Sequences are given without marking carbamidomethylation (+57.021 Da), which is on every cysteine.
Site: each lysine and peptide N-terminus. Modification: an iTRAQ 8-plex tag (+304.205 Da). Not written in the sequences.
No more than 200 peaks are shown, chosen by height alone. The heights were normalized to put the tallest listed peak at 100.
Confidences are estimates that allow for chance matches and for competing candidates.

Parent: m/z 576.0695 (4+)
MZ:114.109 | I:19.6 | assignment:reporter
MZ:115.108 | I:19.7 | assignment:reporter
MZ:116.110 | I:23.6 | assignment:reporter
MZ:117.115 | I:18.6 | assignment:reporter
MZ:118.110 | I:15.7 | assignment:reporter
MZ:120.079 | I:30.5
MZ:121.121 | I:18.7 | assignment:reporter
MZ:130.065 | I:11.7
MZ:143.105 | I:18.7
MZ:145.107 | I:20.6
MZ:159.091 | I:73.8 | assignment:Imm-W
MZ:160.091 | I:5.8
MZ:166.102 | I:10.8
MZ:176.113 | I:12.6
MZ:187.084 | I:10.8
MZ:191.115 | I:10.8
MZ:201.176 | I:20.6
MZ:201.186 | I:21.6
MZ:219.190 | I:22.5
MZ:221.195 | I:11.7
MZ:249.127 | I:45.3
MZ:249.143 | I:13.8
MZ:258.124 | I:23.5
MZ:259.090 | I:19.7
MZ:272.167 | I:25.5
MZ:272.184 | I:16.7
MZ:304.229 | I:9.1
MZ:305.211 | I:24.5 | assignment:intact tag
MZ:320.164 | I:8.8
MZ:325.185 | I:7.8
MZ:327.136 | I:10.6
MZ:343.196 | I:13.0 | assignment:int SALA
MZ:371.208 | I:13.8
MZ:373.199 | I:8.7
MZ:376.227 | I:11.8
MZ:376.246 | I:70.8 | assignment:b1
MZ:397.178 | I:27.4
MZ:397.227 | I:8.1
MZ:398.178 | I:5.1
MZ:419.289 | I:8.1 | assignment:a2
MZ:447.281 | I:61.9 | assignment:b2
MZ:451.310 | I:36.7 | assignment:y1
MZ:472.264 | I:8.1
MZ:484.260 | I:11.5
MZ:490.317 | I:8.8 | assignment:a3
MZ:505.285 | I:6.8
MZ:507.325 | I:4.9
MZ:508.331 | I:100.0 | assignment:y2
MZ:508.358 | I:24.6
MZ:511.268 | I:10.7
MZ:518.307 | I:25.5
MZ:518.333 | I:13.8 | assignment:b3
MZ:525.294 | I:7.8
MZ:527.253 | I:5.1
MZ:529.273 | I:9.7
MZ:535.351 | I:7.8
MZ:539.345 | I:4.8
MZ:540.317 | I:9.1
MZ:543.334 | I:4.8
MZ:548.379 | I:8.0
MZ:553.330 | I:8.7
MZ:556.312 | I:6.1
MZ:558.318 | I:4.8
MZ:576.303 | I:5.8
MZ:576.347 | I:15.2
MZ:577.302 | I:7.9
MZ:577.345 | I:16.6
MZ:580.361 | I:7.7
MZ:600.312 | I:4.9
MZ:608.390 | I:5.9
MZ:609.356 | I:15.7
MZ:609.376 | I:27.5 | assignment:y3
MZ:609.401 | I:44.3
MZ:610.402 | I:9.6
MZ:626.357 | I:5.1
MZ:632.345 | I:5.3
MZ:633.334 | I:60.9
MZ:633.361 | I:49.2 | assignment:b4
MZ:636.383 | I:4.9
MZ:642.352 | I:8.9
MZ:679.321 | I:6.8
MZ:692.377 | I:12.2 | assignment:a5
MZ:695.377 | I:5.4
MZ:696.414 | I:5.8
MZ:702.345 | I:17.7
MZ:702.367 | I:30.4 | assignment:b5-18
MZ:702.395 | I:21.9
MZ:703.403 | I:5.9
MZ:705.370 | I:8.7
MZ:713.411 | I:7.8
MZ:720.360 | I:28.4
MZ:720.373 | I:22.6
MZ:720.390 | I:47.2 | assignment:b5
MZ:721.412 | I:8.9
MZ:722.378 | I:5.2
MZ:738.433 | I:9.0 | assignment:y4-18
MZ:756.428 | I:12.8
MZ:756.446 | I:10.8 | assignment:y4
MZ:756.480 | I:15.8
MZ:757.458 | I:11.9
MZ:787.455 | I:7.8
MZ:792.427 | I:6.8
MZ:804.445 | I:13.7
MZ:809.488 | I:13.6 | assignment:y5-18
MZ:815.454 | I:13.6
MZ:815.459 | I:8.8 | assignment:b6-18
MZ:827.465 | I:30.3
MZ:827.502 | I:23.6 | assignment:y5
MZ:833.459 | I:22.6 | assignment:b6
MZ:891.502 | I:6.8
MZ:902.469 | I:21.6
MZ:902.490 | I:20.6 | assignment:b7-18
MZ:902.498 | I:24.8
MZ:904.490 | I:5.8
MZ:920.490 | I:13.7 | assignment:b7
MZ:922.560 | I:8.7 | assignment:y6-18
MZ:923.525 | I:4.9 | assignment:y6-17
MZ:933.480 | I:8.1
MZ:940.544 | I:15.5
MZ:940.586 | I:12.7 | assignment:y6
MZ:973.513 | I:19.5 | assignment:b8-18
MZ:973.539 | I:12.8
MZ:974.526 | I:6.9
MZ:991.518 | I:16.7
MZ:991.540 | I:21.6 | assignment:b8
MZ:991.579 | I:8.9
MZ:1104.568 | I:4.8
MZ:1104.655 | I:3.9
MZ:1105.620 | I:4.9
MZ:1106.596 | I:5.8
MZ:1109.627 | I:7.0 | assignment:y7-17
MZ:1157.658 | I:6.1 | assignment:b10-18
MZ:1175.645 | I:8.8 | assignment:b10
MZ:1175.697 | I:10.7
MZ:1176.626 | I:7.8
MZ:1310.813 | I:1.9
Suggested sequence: AAADSLSALAWIAFTGK
ID confidence: near certain
Alternatives: none
Modified residues: only the fixed ones
Molecular formula: C92[13C]14H169N25[15N]2O29
Calculated monoisotopic mass: 2300.2990 Da
Mass error: -21.7 ppm
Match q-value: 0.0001
Neutral mass: 2300.249 Da
Order taken from the database: L9-A10

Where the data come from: Origin (species): Arachis hypogaea. The sample: run type: fraction series; material: shell; extract: high-pH reversed-phase peptide fraction; itraq channels: mixed treatment conditions. Cleavage enzyme: trypsin. Instrument for these spectra: TripleTOF 5600.